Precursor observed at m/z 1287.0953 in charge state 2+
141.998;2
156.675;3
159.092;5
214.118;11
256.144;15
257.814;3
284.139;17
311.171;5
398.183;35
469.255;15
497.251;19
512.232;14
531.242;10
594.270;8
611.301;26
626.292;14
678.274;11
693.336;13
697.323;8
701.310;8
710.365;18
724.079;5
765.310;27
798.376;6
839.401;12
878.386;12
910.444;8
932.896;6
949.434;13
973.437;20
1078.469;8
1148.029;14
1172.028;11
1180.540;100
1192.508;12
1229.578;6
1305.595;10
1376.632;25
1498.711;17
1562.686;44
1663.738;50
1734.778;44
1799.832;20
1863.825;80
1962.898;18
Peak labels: 531.242: y5+ | 678.274: y6+ +M[Oxidation] | 765.310: y7+ +S | 878.386: y8+ +L | 949.434: y9+ +A | 1078.469: y10+ +E | 1192.508: y11+ +N | 1305.595: y12+ +L | 1376.632: y13+ +A | 1562.686: y15+ +GE | 1663.738: y16+ +T | 1734.778: y17+ +A | 1863.825: y18+ +E | 1962.898: y19+ +V | 1180.540: y22++ +PWN | 214.118: b2+ +VN | 311.171: b3+ +P | 497.251: b4+ +W | 611.301: b5+ +N | 710.365: b6+ +V | 839.401: b7+ +E | 910.444: b8+ +A | 701.310: y7-CH4SO+ | 1799.832: y18-CH4SO+ | 973.437: y19-NH3++ | 1172.028: y22-NH3++ | 594.270: b5-NH3+ | 693.336: b6-NH3+ | 469.255: a4+ | 256.144: PW-CO internal | 284.139: PW internal | 398.183: NPW internal | 626.292: PWNVE internal | 159.092: imm W
Best match: VNPWNVEATGEALNEALSM[Oxidation]SD[Dehydrated]AEK
Reliability: low, 50%
Lower-ranked matches: VNPWNVEATGEALNEALSM[Oxidation]S[Dehydrated]DAEK - very low, 20%; VNPWNVEATGEALNEALSM[Oxidation]SDAE[Dehydrated]K - very low, 15%
The doubt is over which residue is modified.
From protein: Probable alpha,alpha-trehalose-phosphate synthase [UDP-forming] 7 (TPS7, Q9LMI0)
Residues: 488-511

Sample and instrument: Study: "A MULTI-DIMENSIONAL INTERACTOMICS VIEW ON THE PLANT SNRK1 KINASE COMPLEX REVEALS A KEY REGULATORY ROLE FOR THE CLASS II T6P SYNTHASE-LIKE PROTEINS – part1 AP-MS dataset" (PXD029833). The sample was obtained from Arabidopsis thaliana. Digestion protease: trypsin.